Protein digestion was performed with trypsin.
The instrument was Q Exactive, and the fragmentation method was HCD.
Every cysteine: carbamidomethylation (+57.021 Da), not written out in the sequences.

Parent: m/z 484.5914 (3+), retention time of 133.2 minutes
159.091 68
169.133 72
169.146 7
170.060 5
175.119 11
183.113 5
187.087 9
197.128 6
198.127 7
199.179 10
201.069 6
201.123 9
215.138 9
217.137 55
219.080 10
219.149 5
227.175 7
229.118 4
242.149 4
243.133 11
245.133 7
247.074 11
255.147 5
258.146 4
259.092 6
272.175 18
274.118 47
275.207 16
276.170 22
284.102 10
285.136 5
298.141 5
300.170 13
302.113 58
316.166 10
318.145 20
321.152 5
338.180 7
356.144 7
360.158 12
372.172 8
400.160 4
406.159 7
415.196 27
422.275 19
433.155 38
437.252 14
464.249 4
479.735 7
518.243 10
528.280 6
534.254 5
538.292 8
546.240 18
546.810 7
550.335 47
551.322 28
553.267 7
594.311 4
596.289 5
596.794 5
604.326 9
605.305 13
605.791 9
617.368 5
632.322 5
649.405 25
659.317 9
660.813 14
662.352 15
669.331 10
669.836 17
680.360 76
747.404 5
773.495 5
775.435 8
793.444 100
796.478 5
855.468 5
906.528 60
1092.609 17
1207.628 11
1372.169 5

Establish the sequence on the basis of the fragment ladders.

At charge 3+, a precursor m/z of 484.5914 gives a neutral mass of 1450.752 Da.

y ions in order from the C-terminus, measured from water plus a proton (19.018):
y2 275.207: +256.189 = perhaps K + K
y3 422.275: +147.068 = F
y4 551.322: +129.047 = E
y5 680.360: +129.038 = E
y6 793.444: +113.084 = L/I
y7 906.528: +113.084 = L/I
y8 1092.609: +186.081 = W
y9 1207.628: +115.019 = D
The whole peptide (MH+) lies 244.13 above the last y ion, matching a gap (could be F + P, or L/I + M, in either order)

b series | from N-terminus | start H+ (1.007):
b2 245.133: +244.126 = a gap (could be F + P, or L/I + M, in either order)
b3 360.158: +115.025 = D
b4 546.240: +186.082 = W
b5 659.317: +113.077 = L/I

That gives {244.126}DWLLEEF{256.189}; these steps do not settle the rest. Leu and Ile weigh the same, so both are written L.

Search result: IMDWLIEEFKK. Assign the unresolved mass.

The gap of 244.126 is IM, calculated 244.125.
The gap of 256.189 is KK, calculated 256.190.
Total: 1450.753 Da calculated, 1450.752 Da from the precursor.

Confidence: very strong, 99%
Peak identities:
* 159.091 = immonium W
* 199.179 = internal LI-CO
* 215.138 = internal IE-CO
* 217.137 = a2
* 219.080 = internal MD-CO
* 227.175 = internal LI
* 243.133 = internal IE
* 245.133 = b2
* 247.074 = internal MD
* 259.092 = internal EE
* 272.175 = internal WL-CO
* 274.118 = internal DW-CO
* 275.207 = y2
* 276.170 = internal FK
* 300.170 = internal WL
* 302.113 = internal DW
* 360.158 = b3
* 406.159 = internal EEF
* 415.196 = internal DWL
* 422.275 = y3
* 433.155 = internal MDW
* 518.243 = a4
* 528.280 = internal DWLI
* 534.254 = internal EEFK
* 538.292 = y8-NH3²⁺
* 546.240 = b4
* 546.810 = y8²⁺
* 551.322 = y4
* 604.326 = y9²⁺
* 659.317 = b5
* 662.352 = y5-H2O
* 669.836 = y10²⁺
* 680.360 = y5
* 775.435 = y6-H2O
* 793.444 = y6
* 906.528 = y7
* 1092.609 = y8
* 1207.628 = y9